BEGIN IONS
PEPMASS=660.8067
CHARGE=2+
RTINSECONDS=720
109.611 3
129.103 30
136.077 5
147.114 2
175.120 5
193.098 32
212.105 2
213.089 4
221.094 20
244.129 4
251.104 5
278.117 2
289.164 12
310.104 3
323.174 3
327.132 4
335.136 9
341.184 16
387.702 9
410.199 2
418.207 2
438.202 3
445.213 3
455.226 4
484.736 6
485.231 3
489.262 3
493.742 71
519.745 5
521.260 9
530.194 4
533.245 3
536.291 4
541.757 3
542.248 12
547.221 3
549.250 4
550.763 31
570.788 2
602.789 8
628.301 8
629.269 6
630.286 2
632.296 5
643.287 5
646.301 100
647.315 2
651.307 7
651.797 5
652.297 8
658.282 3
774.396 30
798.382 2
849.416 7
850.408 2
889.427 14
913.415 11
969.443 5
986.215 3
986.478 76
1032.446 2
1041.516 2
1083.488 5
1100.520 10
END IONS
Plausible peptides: {"GYNPDKPMENR": "99%"}
Formula: C55H85N17O19S
Monoisotopic mass: 1319.5928 Da
Precursor mass error: +4.5 ppm
Matched intensity: 80%
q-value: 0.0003
Measured neutral mass: 1319.599 Da
Peptide ends: one end was not made by the enzyme
Order not shown by the fragments: none
Annotation: immonium Y = 136.08, y1 = 175.12, a2 = 193.10, int. NP = 212.11, int. PD = 213.09, b2 = 221.09, int. DK = 244.13, int. YN = 278.12, y2 = 289.16, int. NPD = 327.13, b3 = 335.14, int. PDK = 341.18, y6^2 = 387.70, y3 = 418.21, y7^2 = 445.21, int. NPDK = 455.23, y8-H2O^2 = 484.74, y8-NH3^2 = 485.23, y8^2 = 493.74, b5-NH3 = 530.19, y9-H2O^2 = 541.76, y9-NH3^2 = 542.25, b5 = 547.22, y4 = 549.25, y9^2 = 550.76, y5-NH3 = 629.27, y10^2 = 632.30, y5 = 646.30, parent-H2O^2 = 651.80, parent-NH3^2 = 652.30, b6-NH3 = 658.28, y6 = 774.40, y7 = 889.43, y8-NH3 = 969.44, y8 = 986.48, b9 = 1032.45, y9-NH3 = 1083.49, y9 = 1100.52

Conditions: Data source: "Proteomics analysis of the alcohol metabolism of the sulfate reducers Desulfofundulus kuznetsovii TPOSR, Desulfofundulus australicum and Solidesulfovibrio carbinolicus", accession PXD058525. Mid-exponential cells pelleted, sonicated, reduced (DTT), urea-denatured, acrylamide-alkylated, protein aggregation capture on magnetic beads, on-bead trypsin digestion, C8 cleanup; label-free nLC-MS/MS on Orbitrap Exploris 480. Experimental condition: material: cells; genotype: wild type; treatment: electron donor: methanol; dose: 20 mM; medium: sulfate basal medium with cobalt and vitamin B12; time: mid-exponential phase. Enzymatic digestion was performed using trypsin. The peptide ions were fragmented by HCD; the mass spectrometer was Orbitrap Exploris 480.